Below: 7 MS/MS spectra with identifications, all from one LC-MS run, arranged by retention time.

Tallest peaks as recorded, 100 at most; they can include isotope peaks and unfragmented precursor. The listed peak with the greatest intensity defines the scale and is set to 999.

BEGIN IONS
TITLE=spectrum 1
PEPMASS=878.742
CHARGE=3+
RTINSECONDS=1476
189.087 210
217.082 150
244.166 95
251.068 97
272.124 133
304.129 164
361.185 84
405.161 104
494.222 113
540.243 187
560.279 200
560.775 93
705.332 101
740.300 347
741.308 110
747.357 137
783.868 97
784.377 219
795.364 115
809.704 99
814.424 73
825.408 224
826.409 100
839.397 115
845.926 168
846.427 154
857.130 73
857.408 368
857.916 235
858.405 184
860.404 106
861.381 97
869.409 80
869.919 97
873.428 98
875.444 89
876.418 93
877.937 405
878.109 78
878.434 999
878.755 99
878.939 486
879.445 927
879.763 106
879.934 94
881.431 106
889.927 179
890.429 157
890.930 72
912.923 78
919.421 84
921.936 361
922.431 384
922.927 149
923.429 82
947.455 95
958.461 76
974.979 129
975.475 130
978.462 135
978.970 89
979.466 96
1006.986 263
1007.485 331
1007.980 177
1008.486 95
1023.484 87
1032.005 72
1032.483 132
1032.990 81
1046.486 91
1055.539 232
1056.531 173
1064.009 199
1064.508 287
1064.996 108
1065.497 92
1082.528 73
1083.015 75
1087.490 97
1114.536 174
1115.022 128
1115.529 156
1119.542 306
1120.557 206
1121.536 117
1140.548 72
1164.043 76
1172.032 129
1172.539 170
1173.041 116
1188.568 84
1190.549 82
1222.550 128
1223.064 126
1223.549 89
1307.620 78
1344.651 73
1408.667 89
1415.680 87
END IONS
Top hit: TSTDTNGLEFSATSTPM[+15.9949]KSAVEGER as its M+2 isotope
Confidence: 90%
Other candidates: none found
Molecular formula: C107H174N30O45S; Theoretical neutral mass: 2631.1970 Da; Matched intensity: 44%; Cleavages seen: 15 of 24
Fragment annotation: 361.185 -> y3, 747.357 -> y7, 875.444 -> y8, 1119.542 -> y10, 560.279 -> y10^2, 1307.620 -> y12, 1408.667 -> y13, 783.868 -> y15^2, 857.408 -> y16^2, 921.936 -> y17^2, 978.462 -> y18^2, 1006.986 -> y19^2, 1064.009 -> y20^2, 1114.536 -> y21^2, 1172.032 -> y22^2, 1222.550 -> y23^2, 189.087 -> b2, 405.161 -> b4, 1055.539 -> y10-CH4SO, 825.408 -> y16-CH4SO^2, 889.927 -> y17-CH4SO^2, 912.923 -> y17-H2O^2, 974.979 -> y19-CH4SO^2, 1032.005 -> y20-CH4SO^2, 1082.528 -> y21-CH4SO^2, 272.124 -> b3-H2O, 784.377 -> y15^2 M+1, 857.916 -> y16^2 M+1, 890.429 -> y17-CH4SO^2 M+1, 890.930 -> y17-CH4SO^2 M+2, 922.431 -> y17^2 M+1, 922.927 -> y17^2 M+2, 923.429 -> y17^2 M+3, 975.475 -> y19-CH4SO^2 M+1, 978.970 -> y18^2 M+1, 979.466 -> y18^2 M+2, 1007.485 -> y19^2 M+1, 1007.980 -> y19^2 M+2, 1008.486 -> y19^2 M+3, 1064.508 -> y20^2 M+1, 1172.539 -> y22^2 M+1, 1173.041 -> y22^2 M+2

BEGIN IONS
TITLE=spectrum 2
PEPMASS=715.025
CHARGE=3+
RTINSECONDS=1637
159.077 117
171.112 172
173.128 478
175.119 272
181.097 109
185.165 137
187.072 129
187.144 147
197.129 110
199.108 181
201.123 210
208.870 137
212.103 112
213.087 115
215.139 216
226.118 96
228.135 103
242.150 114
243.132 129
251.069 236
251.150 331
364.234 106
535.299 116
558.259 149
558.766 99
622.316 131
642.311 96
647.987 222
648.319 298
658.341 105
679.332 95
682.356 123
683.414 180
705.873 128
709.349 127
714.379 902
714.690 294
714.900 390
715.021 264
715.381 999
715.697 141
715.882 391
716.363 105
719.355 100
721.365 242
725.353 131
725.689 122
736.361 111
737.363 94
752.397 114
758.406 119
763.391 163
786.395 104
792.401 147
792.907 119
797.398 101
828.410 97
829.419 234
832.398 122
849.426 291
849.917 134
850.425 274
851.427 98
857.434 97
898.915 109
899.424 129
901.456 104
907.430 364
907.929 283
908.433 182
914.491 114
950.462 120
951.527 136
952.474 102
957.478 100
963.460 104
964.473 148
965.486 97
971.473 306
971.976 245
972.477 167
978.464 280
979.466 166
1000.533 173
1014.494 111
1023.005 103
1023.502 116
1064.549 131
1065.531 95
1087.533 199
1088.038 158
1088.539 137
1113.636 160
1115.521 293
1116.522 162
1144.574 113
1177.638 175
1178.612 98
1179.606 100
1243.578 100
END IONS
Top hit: SLKDDLNLQHEQGEGGFVR as its M+1 isotope
Confidence: 99%
Other candidates: none found
Molecular formula: C91H144N28O32; Theoretical neutral mass: 2141.0501 Da; Matched intensity: 37%; Cleavages seen: 11 of 18; Source protein: FERM domain-containing protein (PMEA_00003672, A0AAU9WAT4)
Fragment annotation: 175.119 -> y1, 535.299 -> y5, 721.365 -> y7, 849.426 -> y8, 978.464 -> y9, 1115.521 -> y10, 558.259 -> y10^2, 1243.578 -> y11, 792.401 -> y14^2, 907.430 -> y16^2, 971.473 -> y17^2, 647.987 -> y17^3, 201.123 -> b2, 786.395 -> b7, 832.398 -> y8-NH3, 898.915 -> y16-NH3^2, 173.128 -> a2, 758.406 -> a7, 714.690 -> p^3, 648.319 -> y17^3 M+1, 715.021 -> p^3 M+1, 792.907 -> y14^2 M+1, 850.425 -> y8 M+1, 851.427 -> y8 M+2, 899.424 -> y16-NH3^2 M+1, 907.929 -> y16^2 M+1, 908.433 -> y16^2 M+2, 971.976 -> y17^2 M+1, 972.477 -> y17^2 M+2, 979.466 -> y9 M+1, 1116.522 -> y10 M+1

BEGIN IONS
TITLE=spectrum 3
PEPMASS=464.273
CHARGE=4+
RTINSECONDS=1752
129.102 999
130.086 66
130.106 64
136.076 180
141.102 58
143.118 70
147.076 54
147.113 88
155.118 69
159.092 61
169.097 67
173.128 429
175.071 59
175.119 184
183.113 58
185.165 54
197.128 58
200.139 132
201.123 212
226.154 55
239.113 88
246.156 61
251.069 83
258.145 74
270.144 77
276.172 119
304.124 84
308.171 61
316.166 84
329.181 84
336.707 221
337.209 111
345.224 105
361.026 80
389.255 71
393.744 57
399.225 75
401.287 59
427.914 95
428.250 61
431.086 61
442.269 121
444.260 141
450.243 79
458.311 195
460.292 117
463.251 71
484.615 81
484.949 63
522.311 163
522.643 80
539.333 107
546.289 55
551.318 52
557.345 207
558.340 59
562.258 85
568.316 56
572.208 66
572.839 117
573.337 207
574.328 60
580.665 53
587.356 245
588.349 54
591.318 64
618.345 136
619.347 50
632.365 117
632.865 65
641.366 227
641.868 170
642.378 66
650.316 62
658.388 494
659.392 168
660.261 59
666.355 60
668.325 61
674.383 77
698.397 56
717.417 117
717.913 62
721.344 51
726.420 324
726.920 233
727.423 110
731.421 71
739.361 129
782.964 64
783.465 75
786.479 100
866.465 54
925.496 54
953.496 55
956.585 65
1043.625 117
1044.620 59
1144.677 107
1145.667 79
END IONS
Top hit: LSSLGLHTSGLKAELVAR as its M+2 isotope
Confidence: 99%
Other candidates: none found
Molecular formula: C81H142N24O25; Theoretical neutral mass: 1851.0578 Da; Matched intensity: 49%; Cleavages seen: 15 of 17
Fragment annotation: 175.119 -> y1, 246.156 -> y2, 345.224 -> y3, 458.311 -> y4, 587.356 -> y5, 658.388 -> y6, 786.479 -> y7, 393.744 -> y7^2, 956.585 -> y9, 1043.625 -> y10, 522.311 -> y10^2, 1144.677 -> y11, 572.839 -> y11^2, 641.366 -> y12^2, 427.914 -> y12^3, 726.420 -> y14^2, 484.615 -> y14^3, 782.964 -> y15^2, 551.318 -> y16^3, 201.123 -> b2, 953.496 -> b10, 632.365 -> y12-H2O^2, 717.417 -> y14-H2O^2, 183.113 -> b2-H2O, 270.144 -> b3-H2O, 173.128 -> a2, 258.145 -> int. SLG, 308.171 -> int. GLH, 329.181 -> int. KAE, 442.269 -> int. LKAE, 428.250 -> y12^3 M+1, 484.949 -> y14^3 M+1, 573.337 -> y11^2 M+1, 632.865 -> y12-H2O^2 M+1, 641.868 -> y12^2 M+1, 659.392 -> y6 M+1, 717.913 -> y14-H2O^2 M+1, 726.920 -> y14^2 M+1, 727.423 -> y14^2 M+2, 783.465 -> y15^2 M+1, 1044.620 -> y10 M+1

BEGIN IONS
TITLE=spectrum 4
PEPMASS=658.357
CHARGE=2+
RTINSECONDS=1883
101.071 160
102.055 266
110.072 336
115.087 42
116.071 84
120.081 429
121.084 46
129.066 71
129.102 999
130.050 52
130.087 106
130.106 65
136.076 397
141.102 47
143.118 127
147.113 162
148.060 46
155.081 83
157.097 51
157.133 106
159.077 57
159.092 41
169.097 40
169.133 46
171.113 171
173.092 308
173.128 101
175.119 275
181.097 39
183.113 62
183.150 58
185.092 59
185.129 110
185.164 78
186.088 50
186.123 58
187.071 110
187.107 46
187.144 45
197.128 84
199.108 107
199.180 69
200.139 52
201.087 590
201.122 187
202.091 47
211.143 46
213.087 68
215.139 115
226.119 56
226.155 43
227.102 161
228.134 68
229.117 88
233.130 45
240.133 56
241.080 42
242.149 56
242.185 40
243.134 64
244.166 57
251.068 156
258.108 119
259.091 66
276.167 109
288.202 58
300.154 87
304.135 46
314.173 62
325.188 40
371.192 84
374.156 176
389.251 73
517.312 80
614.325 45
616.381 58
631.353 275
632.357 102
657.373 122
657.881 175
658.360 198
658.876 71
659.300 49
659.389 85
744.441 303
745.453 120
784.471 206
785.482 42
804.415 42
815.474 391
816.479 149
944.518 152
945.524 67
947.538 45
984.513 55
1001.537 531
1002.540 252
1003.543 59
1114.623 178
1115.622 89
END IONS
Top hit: AELGEALNQITR as its M+1 isotope
Confidence: 99%
Other candidates: none found
Molecular formula: C55H95N17O20; Theoretical neutral mass: 1313.6939 Da; Matched intensity: 39%; Cleavages seen: 10 of 11; Source protein: Rootletin-like coiled-coil domain-containing protein (pdam_00009995, A0A3M6V0K0)
Fragment annotation: 175.119 -> y1, 276.167 -> y2, 389.251 -> y3, 517.312 -> y4, 631.353 -> y5, 744.441 -> y6, 815.474 -> y7, 944.518 -> y8, 1001.537 -> y9, 1114.623 -> y10, 201.087 -> b2, 314.173 -> b3, 371.192 -> b4, 614.325 -> y5-NH3, 984.513 -> y9-NH3, 173.092 -> a2, 258.108 -> int. GEA, 300.154 -> int. ELG, 101.071 -> immonium Q, 102.055 -> immonium E, 202.091 -> b2 M+1, 632.357 -> y5 M+1, 816.479 -> y7 M+1, 945.524 -> y8 M+1, 1002.540 -> y9 M+1, 1003.543 -> y9 M+2, 1115.622 -> y10 M+1

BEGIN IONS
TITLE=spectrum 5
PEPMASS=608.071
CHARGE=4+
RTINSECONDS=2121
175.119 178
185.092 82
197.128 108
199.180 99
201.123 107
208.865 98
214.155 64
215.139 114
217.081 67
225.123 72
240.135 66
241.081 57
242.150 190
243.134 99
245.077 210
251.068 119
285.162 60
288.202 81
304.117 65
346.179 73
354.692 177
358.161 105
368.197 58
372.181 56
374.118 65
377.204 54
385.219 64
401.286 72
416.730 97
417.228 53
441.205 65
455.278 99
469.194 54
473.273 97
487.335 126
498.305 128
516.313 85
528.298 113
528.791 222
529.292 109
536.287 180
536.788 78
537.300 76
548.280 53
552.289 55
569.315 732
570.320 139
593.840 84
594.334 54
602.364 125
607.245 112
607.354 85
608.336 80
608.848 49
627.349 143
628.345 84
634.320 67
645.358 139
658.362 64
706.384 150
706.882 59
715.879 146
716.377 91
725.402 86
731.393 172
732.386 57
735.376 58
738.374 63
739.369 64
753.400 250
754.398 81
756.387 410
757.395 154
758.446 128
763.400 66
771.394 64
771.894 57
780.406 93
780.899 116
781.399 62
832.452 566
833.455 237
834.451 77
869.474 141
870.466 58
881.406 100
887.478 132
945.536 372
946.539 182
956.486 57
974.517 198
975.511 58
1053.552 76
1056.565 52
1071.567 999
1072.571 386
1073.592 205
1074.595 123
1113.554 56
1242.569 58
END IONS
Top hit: KQQIEELEDELQITEDAKLR as its M+1 isotope
Confidence: 99%
Other candidates: none found
Molecular formula: C103H174N28O39; Theoretical neutral mass: 2427.2493 Da; Matched intensity: 43%; Cleavages seen: 16 of 19
Fragment annotation: 175.119 -> y1, 288.202 -> y2, 487.335 -> y4, 602.364 -> y5, 731.393 -> y6, 832.452 -> y7, 416.730 -> y7^2, 945.536 -> y8, 473.273 -> y8^2, 1073.592 -> y9, 537.300 -> y9^2, 593.840 -> y10^2, 658.362 -> y11^2, 715.879 -> y12^2, 780.406 -> y13^2, 385.219 -> b3, 498.305 -> b4, 627.349 -> b5, 756.387 -> b6, 869.474 -> b7, 1113.554 -> b9, 1242.569 -> b10, 1056.565 -> y9-NH3, 528.298 -> y9-H2O^2, 528.791 -> y9-NH3^2, 771.394 -> y13-H2O^2, 240.135 -> b2-NH3, 368.197 -> b3-NH3, 738.374 -> b6-H2O, 739.369 -> b6-NH3, 548.280 -> b9-H2O^2, 358.161 -> int. LED, 374.118 -> int. EDE, 417.228 -> y7^2 M+1, 529.292 -> y9-NH3^2 M+1, 716.377 -> y12^2 M+1, 757.395 -> b6 M+1, 771.894 -> y13-H2O^2 M+1, 833.455 -> y7 M+1, 834.451 -> y7 M+2, 946.539 -> y8 M+1, 1074.595 -> y9 M+1

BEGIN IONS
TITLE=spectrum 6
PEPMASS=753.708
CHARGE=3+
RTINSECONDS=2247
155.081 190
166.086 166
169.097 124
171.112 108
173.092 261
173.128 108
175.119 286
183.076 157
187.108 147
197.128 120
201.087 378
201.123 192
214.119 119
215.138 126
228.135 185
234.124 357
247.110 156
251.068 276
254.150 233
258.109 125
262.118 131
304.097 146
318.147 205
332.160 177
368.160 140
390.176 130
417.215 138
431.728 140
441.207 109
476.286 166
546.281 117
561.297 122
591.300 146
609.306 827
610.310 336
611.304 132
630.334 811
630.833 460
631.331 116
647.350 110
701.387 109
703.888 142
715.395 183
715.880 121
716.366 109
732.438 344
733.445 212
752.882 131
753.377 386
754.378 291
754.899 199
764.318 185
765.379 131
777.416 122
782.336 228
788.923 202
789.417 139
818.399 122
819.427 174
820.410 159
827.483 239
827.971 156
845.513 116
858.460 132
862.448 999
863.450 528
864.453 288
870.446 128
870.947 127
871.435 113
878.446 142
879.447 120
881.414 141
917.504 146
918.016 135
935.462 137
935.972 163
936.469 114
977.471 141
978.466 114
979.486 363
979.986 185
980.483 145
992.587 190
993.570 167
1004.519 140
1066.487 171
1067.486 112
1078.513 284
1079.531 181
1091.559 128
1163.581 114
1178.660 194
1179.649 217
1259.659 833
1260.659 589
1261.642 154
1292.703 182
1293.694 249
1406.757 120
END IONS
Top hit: NFQEYFGLPASGKLDDSTIR as its M+1 isotope
Confidence: 99%
Other candidates: none found
Molecular formula: C101H152N26O33; Theoretical neutral mass: 2257.1015 Da; Matched intensity: 29%; Cleavages seen: 12 of 19
Fragment annotation: 175.119 -> y1, 476.286 -> y4, 591.300 -> y5, 819.427 -> y7, 1004.519 -> y9, 1091.559 -> y10, 546.281 -> y10^2, 1259.659 -> y12, 630.334 -> y12^2, 715.395 -> y14^2, 788.923 -> y15^2, 870.446 -> y16^2, 262.118 -> b2, 390.176 -> b3, 1078.513 -> b9-H2O, 234.124 -> a2, 753.377 -> p^3, 368.160 -> int. YFG, 630.833 -> y12^2 M+1, 631.331 -> y12^2 M+2, 870.947 -> y16^2 M+1, 1260.659 -> y12 M+1

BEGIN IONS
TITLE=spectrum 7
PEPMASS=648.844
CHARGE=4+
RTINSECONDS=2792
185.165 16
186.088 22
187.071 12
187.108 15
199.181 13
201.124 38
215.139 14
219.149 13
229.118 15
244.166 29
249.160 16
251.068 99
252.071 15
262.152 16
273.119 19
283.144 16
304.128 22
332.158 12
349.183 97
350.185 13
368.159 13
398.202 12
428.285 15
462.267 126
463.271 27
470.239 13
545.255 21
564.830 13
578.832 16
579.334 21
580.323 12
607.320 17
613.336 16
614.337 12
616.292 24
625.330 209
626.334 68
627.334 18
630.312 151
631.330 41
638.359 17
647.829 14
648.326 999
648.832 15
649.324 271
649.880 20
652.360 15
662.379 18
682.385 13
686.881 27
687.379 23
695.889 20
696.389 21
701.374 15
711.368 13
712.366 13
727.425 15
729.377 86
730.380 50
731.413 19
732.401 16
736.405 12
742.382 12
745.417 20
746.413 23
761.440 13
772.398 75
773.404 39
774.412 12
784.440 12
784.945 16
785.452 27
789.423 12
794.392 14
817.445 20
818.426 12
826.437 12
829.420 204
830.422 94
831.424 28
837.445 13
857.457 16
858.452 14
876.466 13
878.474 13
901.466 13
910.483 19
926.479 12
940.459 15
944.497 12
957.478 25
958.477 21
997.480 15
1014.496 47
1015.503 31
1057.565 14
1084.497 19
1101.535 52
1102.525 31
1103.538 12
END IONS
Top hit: KSDVDAIKSLVFSVSGQGFYLSSR as its M+2 isotope
Confidence: 99%
Other candidates: none found
Molecular formula: C116H184N30O37; Theoretical neutral mass: 2589.3439 Da; Matched intensity: 45%; Cleavages seen: 16 of 23
Fragment annotation: 262.152 -> y2, 349.183 -> y3, 462.267 -> y4, 625.330 -> y5, 772.398 -> y6, 829.420 -> y7, 957.478 -> y8, 1014.496 -> y9, 1101.535 -> y10, 545.255 -> b5, 616.292 -> b6, 729.377 -> b7, 944.497 -> b9, 578.832 -> b11^2, 652.360 -> b12^2, 695.889 -> b13^2, 745.417 -> b14^2, 817.445 -> b16^2, 332.158 -> y3-NH3, 607.320 -> y5-H2O, 940.459 -> y8-NH3, 470.239 -> y8-H2O^2, 997.480 -> y9-NH3, 1084.497 -> y10-NH3, 711.368 -> b7-H2O, 686.881 -> b13-H2O^2, 736.405 -> b14-H2O^2, 901.466 -> b18-NH3^2, 186.088 -> int. GQ, 187.071 -> int. DA, 187.108 -> int. SV, 201.124 -> int. SL, 273.119 -> int. SGQ, 368.159 -> int. GFY, 428.285 -> int. KSLV, 350.185 -> y3 M+1, 463.271 -> y4 M+1, 579.334 -> b11^2 M+1, 626.334 -> y5 M+1, 627.334 -> y5 M+2, 687.379 -> b13-H2O^2 M+1, 696.389 -> b13^2 M+1, 712.366 -> b7-H2O M+1, 730.380 -> b7 M+1, 773.404 -> y6 M+1, 774.412 -> y6 M+2, 830.422 -> y7 M+1, 831.424 -> y7 M+2, 958.477 -> y8 M+1, 1015.503 -> y9 M+1

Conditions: The sample is from Pocillopora acuta. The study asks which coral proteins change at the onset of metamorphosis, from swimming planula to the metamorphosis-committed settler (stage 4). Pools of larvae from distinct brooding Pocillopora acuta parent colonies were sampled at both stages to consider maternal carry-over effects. Experimental condition: material: whole larvae (pool of 10); time: planula larva. Digestion of the proteins employed trypsin. Spectra were recorded on Q Exactive HF using HCD fragmentation.